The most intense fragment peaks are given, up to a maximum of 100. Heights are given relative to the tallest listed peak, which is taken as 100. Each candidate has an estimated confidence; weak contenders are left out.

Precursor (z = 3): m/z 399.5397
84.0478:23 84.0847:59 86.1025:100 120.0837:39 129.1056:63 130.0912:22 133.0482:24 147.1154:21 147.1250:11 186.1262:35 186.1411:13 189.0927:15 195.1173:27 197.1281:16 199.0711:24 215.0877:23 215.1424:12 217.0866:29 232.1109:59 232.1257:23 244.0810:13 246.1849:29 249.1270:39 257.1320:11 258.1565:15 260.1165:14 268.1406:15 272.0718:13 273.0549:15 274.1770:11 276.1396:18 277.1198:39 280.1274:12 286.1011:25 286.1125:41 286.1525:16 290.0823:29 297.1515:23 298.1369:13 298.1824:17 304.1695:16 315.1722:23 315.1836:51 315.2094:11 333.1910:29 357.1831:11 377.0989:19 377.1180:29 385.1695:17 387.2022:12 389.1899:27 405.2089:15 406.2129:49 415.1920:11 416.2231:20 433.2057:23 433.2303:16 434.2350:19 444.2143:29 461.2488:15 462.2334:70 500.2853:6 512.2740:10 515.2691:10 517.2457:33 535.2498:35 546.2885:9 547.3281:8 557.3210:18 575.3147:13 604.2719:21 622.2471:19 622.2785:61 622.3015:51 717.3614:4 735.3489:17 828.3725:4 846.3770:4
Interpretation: GKFEISEC(+57.02)VK
Assignment confidence: secure, 99%
Modifications: carbamidomethylation on C8
Calculated monoisotopic mass: 1195.5907 Da
Precursor error: +5.5 ppm
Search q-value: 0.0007
From protein: Chaperone protein HtpG (htpG, P56116)
Taxon: Helicobacter pylori
Neutral mass: 1195.597 Da
Residues the ladder does not order: G1-K2
Explained peaks: imm(F) = 120.0837; y1 = 147.1154; b2 = 186.1262; y2 = 246.1849; b3-H2O = 315.1836; b3 = 333.1910; b7-H2O++ = 387.2022; y3-NH3 = 389.1899; internal-KFE = 405.2089; y3 = 406.2129; a4 = 434.2350; b4 = 462.2334; y4-H2O = 517.2457; y4 = 535.2498; b5 = 575.3147; y5-H2O = 604.2719; y5 = 622.2785; y6-H2O = 717.3614

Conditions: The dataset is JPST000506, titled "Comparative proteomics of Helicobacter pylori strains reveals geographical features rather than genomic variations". Recorded for this sample: organism: Helicobacter pylori. Protease: trypsin.